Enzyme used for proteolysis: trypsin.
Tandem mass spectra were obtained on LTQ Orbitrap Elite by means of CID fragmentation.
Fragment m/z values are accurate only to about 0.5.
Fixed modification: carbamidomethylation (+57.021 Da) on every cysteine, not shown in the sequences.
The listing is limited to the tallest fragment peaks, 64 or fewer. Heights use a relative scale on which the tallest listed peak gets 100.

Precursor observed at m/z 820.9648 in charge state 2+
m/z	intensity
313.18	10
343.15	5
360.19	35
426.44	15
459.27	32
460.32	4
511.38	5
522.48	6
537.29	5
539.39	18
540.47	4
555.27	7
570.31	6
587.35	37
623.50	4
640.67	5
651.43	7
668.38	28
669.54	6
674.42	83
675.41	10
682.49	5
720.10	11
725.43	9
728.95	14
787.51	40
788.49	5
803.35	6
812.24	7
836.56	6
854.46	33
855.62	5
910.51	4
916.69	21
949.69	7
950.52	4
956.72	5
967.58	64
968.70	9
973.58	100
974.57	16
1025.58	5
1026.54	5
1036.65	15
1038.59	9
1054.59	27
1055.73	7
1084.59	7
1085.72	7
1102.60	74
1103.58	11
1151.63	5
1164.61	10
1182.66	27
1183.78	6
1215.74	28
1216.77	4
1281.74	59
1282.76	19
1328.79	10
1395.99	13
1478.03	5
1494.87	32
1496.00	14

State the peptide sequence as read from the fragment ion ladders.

A neutral mass of 1639.915 Da follows from the precursor at m/z 820.9648 with charge 2+.

y-ion ladder, read starting at the C-terminus, from H2O plus a proton (19.018):
y 360.19: +341.17 = an unresolved gap
y 459.27: +99.08 = V
y 587.35: +128.08 = K/Q
y 674.42: +87.07 = S
y 787.51: +113.09 = L/I
y 916.69: +129.18 = E
y 973.58: +56.89 = G
y 1102.60: +129.02 = E
y 1215.74: +113.14 = L/I
y 1328.79: +113.05 = L/I
Subtract the last y ion from the whole peptide (MH+): 312.13 = maybe R + R

Reading from the N-terminal end, the b series starts at a proton (1.007):
b 313.18: +312.17 = maybe R + R
b 426.44: +113.26 = L/I
b 539.39: +112.95 = L/I
b 668.38: +128.99 = E
b 725.43: +57.05 = G
b 854.46: +129.03 = E
b 967.58: +113.12 = L/I
b 1054.59: +87.01 = S
b 1182.66: +128.07 = K/Q
b 1281.74: +99.08 = V
b 1494.87: +213.13 = a gap that could be G + R, or N + V
What is left from the last b ion to MH+ less water: 128.04 = K/Q

Combined: [312.17]LLEGELS(K/Q)V[213.13](K/Q). These steps give only the mass of each gap. L stands for leucine or isoleucine, which have the same mass.

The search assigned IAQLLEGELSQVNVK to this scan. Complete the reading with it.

312.17 = IAQ (calculated 312.180)
213.13 = NV (calculated 213.111)
Total: 1639.914 Da calculated, 1639.915 Da from the precursor.

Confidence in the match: 0.99
Peak identities: {"360.19": "y3", "459.27": "y4", "587.35": "y5", "674.42": "y6", "787.51": "y7", "916.69": "y8", "973.58": "y9", "1102.60": "y10", "1215.74": "y11", "1328.79": "y12", "728.95": "y13^2", "313.18": "b3", "426.44": "b4", "539.39": "b5", "668.38": "b6", "725.43": "b7", "854.46": "b8", "967.58": "b9", "1054.59": "b10", "1182.66": "b11", "1281.74": "b12", "1494.87": "b14", "343.15": "y3-NH3", "570.31": "y5-NH3", "1084.59": "y10-H2O", "720.10": "y13-H2O^2", "522.48": "b5-NH3", "651.43": "b6-NH3", "836.56": "b8-H2O", "949.69": "b9-H2O", "1036.65": "b10-H2O", "1164.61": "b11-H2O", "511.38": "a5", "1026.54": "a10", "460.32": "y4 13C", "540.47": "b5 13C", "669.54": "b6 13C", "675.41": "y6 13C", "788.49": "y7 13C", "855.62": "b8 13C", "968.70": "b9 13C", "974.57": "y9 13C", "1055.73": "b10 13C", "1103.58": "y10 13C", "1183.78": "b11 13C", "1216.77": "y11 13C", "1282.76": "b12 13C", "1496.00": "b14 13C"}